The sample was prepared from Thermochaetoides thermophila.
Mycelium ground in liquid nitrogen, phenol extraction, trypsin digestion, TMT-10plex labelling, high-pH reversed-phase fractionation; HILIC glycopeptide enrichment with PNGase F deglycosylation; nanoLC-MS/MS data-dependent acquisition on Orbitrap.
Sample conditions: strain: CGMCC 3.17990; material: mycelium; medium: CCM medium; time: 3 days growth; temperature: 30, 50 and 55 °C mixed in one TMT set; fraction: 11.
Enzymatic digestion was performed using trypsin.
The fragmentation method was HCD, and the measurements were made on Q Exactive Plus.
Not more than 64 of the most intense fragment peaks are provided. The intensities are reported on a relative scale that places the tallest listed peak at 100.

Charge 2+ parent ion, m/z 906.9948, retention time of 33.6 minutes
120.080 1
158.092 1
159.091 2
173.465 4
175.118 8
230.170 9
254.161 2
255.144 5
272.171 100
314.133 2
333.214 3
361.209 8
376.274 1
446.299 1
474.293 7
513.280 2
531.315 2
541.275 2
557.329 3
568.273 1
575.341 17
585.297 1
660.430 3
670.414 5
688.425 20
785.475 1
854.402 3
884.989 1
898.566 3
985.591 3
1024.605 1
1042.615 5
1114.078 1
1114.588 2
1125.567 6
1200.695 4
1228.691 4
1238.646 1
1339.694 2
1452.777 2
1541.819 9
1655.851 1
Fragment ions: 175.12 -> y1 +R | 272.17 -> y2 +P | 585.30 -> y5 +PTD | 1125.57 -> y10 | 1238.65 -> y11 +L | 1339.69 -> y12 +T | 1452.78 -> y13 +L | 361.21 -> b1 +(tmt)-M | 474.29 -> b2 +L | 575.34 -> b3 +T | 688.43 -> b4 +L | 785.48 -> b5 +P | 898.57 -> b6 +L | 985.59 -> b7 +S | 1042.62 -> b8 +G | 1228.69 -> b9 +W | 1541.82 -> b12 +PTD | 158.09 -> y1-17 | 254.16 -> y2-18 | 255.14 -> y2-17 | 568.27 -> y5-17 | 557.33 -> b3-18 | 670.41 -> b4-18 | 1024.61 -> b8-18 | 333.21 -> a1 | 446.30 -> a2 | 660.43 -> a4 | 1200.70 -> a9 | 314.13 -> int PTD | 541.28 -> int PLSGW | 159.09 -> W immonium | 230.17 -> whole tag
Possible peptides: {"(tmt)-MLTLPLSGWPTDPR": "99%"}
PTMs: a TMT 6/10/11-plex tag on the N-terminus | Chemical formula: C80[13C]4H134N19[15N]O22S | Monoisotopic mass: 1811.9807 Da | Precursor mass error: -3.1 ppm | Protein match: S-adenosyl-L-methionine-dependent methyltransferase (CTHT_0029470, G0S859) | Location: 249-262 | Protein's organism: Chaetomium thermophilum | Neutral mass: 1811.975 Da | Residues whose order the peaks leave open: P10-D12